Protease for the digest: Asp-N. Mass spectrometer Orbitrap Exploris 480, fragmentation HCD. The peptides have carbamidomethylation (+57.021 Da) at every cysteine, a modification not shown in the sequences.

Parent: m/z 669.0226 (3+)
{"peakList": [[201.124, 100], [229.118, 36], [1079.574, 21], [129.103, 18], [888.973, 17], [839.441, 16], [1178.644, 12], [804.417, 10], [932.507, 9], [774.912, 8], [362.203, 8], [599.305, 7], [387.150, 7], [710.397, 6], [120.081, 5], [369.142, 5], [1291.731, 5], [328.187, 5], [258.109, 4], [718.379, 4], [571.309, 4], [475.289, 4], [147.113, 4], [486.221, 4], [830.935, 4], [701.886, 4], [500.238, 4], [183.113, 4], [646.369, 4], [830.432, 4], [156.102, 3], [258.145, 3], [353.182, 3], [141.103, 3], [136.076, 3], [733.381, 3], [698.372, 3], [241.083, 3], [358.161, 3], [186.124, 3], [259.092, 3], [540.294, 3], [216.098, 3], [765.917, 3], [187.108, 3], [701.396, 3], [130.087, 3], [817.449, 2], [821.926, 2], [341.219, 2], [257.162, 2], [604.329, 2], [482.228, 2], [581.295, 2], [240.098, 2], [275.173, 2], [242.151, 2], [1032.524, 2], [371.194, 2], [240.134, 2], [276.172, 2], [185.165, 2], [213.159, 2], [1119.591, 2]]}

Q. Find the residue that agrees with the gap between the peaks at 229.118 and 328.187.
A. Gap: 99.069 | Match: valine (V) | Residue mass: 99.068

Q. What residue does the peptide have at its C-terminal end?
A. Residue: lysine (K).

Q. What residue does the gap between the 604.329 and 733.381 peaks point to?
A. The separation is 129.052, consistent with glutamate (E) at residue mass 129.043.

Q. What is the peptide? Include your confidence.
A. DIVEEQLVFKAEEISQK (very high)

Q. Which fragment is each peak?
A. y1 = 147.113, y2 = 275.173, y3 = 362.203, y4 = 475.289, y5 = 604.329, y6 = 733.381, y7 = 804.417, y8 = 932.507, y9 = 1079.574, y9^2+ = 540.294, y10 = 1178.644, y11 = 1291.731, y11^2+ = 646.369, y12^2+ = 710.397, y13^2+ = 774.912, y14^2+ = 839.441, y15^2+ = 888.973, b2 = 229.118, b3 = 328.187, y1-H2O = 129.103, y1-NH3 = 130.087, y2-H2O = 257.162, y2-NH3 = 258.145, y12-H2O^2+ = 701.396, y12-NH3^2+ = 701.886, y13-H2O^2+ = 765.917, y14-H2O^2+ = 830.432, y14-NH3^2+ = 830.935, a2 = 201.124, internal IV-CO = 185.165, internal IV = 213.159, internal SQ = 216.098, internal EQ-H2O = 240.098, internal EE-H2O = 241.083, internal QL = 242.151, internal EQ = 258.109, internal EE = 259.092, internal FK = 276.172, internal QLV = 341.219, internal EQL-H2O = 353.182, internal VEE = 358.161, internal EEQ-H2O = 369.142, internal EQL = 371.194, internal EEQ = 387.150, internal VEEQ = 486.221, internal EEQL = 500.238, imm. F = 120.081

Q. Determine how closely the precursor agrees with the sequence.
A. Error in ppm: +2.2 (calculated m/z 669.0211).